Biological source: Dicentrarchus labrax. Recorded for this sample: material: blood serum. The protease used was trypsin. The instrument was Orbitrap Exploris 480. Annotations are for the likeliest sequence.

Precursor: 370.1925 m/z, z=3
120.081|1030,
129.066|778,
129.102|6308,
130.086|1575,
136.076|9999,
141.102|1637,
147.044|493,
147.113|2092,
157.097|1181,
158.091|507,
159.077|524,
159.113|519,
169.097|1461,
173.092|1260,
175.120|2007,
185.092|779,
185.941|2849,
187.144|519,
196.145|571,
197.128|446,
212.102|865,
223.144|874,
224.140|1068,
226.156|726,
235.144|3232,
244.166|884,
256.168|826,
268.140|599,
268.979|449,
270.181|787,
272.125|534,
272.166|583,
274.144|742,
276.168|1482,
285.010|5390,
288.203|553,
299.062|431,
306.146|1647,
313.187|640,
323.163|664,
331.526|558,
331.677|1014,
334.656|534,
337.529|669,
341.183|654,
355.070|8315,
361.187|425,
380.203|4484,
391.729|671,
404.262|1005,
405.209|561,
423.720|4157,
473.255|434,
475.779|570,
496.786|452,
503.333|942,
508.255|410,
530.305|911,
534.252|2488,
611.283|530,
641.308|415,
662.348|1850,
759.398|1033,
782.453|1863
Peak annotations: 175.120 (y1 +R) | 276.168 (y2 +T) | 405.209 (y3 +E) | 534.252 (y4 +E) | 662.348 (y5 +K) | 331.677 (y5++) | 759.398 (y6 +P) | 380.203 (y6++) | 423.720 (y7++ +S) | 473.255 (y8++ +V) | 158.091 (y1-NH3) | 323.163 (y5-NH3++) | 235.144 (a2) | 313.187 (int SPK) | 136.076 (immonium Y)
Assignment: YVSPKEETR
Estimated probability: 99%
Calculated monoisotopic mass: 1107.5560 Da | Mass error: -0.3 ppm | Matched intensity: 37% | Backbone bonds with an ion: 8 of 8